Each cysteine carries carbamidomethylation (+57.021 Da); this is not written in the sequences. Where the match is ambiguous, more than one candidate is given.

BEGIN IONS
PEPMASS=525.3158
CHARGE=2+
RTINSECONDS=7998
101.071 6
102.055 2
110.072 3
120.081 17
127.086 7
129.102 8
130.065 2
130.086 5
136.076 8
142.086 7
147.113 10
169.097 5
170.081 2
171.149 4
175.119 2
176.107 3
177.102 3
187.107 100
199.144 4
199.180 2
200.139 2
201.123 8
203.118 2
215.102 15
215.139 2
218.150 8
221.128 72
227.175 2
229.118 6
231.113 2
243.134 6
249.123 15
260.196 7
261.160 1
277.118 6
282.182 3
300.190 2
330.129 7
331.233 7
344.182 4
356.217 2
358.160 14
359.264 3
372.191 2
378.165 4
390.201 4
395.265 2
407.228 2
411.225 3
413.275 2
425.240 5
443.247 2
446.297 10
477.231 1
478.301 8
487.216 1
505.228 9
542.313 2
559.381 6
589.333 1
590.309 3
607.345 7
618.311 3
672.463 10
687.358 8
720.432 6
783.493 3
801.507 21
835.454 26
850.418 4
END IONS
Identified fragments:
- 102.055: immonium E
- 120.081: immonium F
- 129.102: y1-H2O
- 130.086: y1-NH3
- 147.113: y1
- 215.139: y4-NH3++
- 221.128: a2
- 231.113: b2-H2O
- 249.123: b2
- 260.196: y2
- 282.182: int. ISV-H2O
- 300.190: int. ISV
- 356.217: int. ELI
- 359.264: y3
- 372.191: int. FEL-H2O
- 378.165: b3
- 390.201: int. FEL
- 413.275: int. LISV
- 443.247: int. ELIS
- 446.297: y4
- 559.381: y5
- 672.463: y6
- 783.493: y7-H2O
- 801.507: y7
Proposed peptide: TFELISVIK
Posterior probability: 99%
Intensity explained: 39%; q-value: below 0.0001; Protein: Receptor-type tyrosine-protein phosphatase zeta (PTPRZ1, P23471); Protein positions: 2201-2209; Observed mass: 1048.617 Da; Stretches of unproven order: T1-F2
Probable second peptide in the scan: DVDLEFLAK/2 at m/z 525.28, with b2 215.102, y2 218.150, b3 330.129, y3 331.233, y4 478.301, y5 607.345, y6 720.432, y7 835.454

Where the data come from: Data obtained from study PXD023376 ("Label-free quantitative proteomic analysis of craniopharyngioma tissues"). The material is from Homo sapiens. The sample: material: tumor tissue; clinical group: adamantinomatous craniopharyngioma. Proteolytic enzyme: trypsin. Recorded with HCD fragmentation (instrument: Q Exactive Plus).